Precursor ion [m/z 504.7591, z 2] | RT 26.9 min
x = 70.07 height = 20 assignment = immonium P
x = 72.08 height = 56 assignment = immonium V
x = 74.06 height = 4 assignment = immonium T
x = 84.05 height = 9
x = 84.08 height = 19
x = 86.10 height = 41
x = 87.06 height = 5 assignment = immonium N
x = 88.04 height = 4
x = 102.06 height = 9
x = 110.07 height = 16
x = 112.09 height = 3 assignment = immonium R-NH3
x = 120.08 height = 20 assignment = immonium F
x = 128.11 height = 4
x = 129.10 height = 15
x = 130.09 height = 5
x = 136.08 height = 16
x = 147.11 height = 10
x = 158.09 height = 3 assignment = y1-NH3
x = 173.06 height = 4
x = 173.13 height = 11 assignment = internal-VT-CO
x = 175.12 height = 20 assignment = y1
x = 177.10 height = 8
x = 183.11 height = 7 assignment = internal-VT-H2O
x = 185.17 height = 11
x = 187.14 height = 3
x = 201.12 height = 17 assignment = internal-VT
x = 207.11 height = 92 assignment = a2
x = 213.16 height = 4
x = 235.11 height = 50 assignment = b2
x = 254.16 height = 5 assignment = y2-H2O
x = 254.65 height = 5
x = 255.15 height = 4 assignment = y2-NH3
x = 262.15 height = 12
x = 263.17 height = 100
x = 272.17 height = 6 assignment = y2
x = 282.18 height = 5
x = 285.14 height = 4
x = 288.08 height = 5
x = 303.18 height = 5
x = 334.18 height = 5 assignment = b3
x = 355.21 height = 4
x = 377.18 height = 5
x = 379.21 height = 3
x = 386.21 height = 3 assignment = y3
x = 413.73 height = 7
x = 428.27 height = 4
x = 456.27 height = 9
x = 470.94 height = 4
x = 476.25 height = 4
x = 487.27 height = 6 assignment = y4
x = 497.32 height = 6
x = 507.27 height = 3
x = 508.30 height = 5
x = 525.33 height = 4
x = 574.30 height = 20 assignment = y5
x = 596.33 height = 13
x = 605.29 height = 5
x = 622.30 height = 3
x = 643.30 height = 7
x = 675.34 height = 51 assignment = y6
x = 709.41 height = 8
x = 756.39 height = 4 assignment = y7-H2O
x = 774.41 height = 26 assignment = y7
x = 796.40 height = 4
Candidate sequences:
1) SFVTSTNPR 99%
Mods: none | Chemical formula: C43H69N13O15 | Precursor error: +0.0 ppm | Cleavages seen: 7 of 8 | Protein: DNA ligase 3 (LIG3, P49916) | Residues: 216-224 | Observed mass: 1007.504 Da | Residues the ladder does not order: S1-F2

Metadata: Taxonomy: Homo sapiens. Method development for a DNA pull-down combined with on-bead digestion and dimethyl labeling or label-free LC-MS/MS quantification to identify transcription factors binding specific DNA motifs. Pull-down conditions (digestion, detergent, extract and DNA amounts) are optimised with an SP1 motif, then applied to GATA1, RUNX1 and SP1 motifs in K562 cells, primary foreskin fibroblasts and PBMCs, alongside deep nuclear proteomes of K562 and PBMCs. Sample conditions: treatment: SP1 motif DNA; method: label-free; digestion: trypsin and LysC. Fragmentation by HCD.